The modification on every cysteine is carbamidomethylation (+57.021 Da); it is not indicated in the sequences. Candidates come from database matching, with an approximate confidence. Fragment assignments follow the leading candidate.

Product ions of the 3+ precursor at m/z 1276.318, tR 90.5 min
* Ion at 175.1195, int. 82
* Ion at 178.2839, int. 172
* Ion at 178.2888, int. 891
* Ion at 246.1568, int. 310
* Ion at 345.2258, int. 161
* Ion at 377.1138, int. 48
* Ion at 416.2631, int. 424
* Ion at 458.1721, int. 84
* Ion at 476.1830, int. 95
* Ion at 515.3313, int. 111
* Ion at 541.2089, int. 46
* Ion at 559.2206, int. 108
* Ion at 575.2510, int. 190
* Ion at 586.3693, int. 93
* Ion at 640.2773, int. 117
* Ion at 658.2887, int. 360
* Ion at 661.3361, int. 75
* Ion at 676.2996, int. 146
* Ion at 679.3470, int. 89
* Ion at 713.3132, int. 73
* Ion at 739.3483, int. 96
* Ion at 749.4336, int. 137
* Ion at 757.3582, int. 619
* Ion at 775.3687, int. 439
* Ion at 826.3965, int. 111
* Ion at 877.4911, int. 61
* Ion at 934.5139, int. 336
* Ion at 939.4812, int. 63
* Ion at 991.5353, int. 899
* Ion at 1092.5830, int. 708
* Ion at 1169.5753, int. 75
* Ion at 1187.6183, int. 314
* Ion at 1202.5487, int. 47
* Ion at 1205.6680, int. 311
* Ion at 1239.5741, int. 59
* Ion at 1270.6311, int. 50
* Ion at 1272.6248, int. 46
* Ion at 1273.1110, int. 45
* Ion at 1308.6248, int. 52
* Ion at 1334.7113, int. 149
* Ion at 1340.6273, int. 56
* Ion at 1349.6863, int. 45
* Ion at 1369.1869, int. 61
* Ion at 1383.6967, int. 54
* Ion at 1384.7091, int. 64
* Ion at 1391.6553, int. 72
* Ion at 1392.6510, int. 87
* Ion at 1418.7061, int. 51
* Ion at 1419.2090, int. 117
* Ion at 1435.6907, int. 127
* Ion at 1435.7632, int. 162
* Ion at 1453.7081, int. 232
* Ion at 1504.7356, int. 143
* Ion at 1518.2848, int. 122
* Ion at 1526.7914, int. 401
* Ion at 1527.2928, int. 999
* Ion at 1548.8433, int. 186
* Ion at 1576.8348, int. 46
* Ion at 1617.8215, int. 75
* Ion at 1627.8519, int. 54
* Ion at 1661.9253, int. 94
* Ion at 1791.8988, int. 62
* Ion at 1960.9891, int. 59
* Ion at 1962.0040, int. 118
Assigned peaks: 175.1195 (y1); 246.1568 (y2); 345.2258 (y3); 377.1138 (b3); 416.2631 (y4); 458.1721 (b4-H2O); 476.1830 (b4); 515.3313 (y5); 575.2510 (b5); 586.3693 (y6); 658.2887 (b6-H2O); 676.2996 (b6); 679.3470 (PGYFTL internal); 749.4336 (y7); 757.3582 (b7-H2O); 775.3687 (b7); 877.4911 (y8); 934.5139 (y9); 991.5353 (y10); 1092.5830 (y11); 1187.6183 (y23++); 1205.6680 (y12); 1239.5741 (b11); 1270.6311 (prec-NH3+++); 1334.7113 (y13); 1340.6273 (b12); 1435.6907 (b13-H2O); 1435.7632 (y14); 1453.7081 (b13); 1518.2848 (y29-NH3++); 1526.7914 (y29++); 1527.2928 (y29++ isotope); 1548.8433 (y15); 1661.9253 (y16)
Top candidate: CDTVVTVPGYFTLPENSEGVILTEITGGQYAVAVAR
ID confidence: confident
PTMs: only the fixed ones; Calculated monoisotopic mass: 3825.9135 Da; Bond coverage: 24 of 35; Species: Escherichia coli

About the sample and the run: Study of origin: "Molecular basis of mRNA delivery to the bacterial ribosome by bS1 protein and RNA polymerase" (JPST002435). Species sampled: Escherichia coli. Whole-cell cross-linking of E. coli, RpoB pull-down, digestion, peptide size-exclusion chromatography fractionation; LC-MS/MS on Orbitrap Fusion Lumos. Conditions of this sample: fraction: peptide SEC fraction 5. The protease used was trypsin. Acquisition details: instrument Orbitrap Fusion Lumos, fragmentation HCD.